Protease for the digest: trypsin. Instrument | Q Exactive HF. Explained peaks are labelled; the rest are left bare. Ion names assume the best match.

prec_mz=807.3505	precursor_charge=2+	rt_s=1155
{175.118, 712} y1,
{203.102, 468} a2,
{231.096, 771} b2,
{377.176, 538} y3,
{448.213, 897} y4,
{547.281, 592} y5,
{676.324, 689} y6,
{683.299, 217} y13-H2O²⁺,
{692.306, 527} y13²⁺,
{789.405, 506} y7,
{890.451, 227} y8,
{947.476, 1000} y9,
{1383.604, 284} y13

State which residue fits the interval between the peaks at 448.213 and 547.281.
Peak-to-peak difference 99.068; matches valine (V), residue mass 99.068.

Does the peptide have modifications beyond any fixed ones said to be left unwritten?
Yes, it carries oxidation on M6.

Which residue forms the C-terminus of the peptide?
Arginine, i.e. R.

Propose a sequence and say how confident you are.
TESDSM(+15.99)GTIEVASDR (very strong)

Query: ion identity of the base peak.
Identity of m/z 947.476: y9 - the last 9 residues (GTIEVASDR), charge 1+.